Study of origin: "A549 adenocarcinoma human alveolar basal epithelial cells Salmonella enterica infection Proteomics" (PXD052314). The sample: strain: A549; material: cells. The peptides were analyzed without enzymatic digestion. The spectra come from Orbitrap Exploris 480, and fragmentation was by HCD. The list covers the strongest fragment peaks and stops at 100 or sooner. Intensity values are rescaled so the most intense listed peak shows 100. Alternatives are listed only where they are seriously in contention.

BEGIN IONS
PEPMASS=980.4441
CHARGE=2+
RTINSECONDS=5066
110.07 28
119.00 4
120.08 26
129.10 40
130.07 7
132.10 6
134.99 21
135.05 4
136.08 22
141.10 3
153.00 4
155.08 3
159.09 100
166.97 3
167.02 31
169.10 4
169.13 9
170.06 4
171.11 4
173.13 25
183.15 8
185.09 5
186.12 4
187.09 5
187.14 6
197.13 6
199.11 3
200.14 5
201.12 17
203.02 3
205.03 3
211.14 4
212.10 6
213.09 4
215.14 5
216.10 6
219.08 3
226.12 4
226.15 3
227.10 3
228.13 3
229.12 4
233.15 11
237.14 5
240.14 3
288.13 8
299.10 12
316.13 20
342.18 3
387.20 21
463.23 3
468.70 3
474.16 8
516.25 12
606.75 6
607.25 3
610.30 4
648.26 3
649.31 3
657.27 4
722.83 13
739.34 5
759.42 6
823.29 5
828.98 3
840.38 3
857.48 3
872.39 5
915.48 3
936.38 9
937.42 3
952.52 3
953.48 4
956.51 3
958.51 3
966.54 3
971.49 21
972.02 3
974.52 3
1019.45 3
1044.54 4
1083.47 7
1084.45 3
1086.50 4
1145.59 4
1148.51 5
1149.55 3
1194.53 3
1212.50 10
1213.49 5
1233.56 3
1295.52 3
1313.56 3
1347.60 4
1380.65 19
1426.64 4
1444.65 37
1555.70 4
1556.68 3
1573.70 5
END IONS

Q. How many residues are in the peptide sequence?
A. Length: 16 residues.

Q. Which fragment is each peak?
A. y1 +I 132.10, y2 +T 233.15, y8 971.49, y9 +D 1086.50, y10 +M(ox) 1233.56, y11 +N 1347.60, y12 +P 1444.65, y12++ 722.83, y13 +E 1573.70, b2 +SL 201.12, b3 +W 387.20, b4 +E 516.25, y2-H2O 215.14, y8-H2O 953.48, y12-CH4SO 1380.65, y12-H2O 1426.64, y13-NH3 1556.68, a2 173.13, int. DP-CO 185.09, int. EP-CO 199.11, int. PN 212.10, int. DP 213.09, int. EP 227.10, int. WE-CO 288.13, int. WE 316.13, int. PDHL 463.23, int. PNM(ox)D 474.16, int. PDHLF 610.30, int. PDHLFE 739.34, imm(H) 110.07, imm(F) 120.08, imm(W) 159.09

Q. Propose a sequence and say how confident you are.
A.
1) SLWEPNM(ox)DPDHLFETI - 0.99

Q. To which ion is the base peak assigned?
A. At m/z 159.09 the ion is imm(W), which denotes the immonium ion of tryptophan.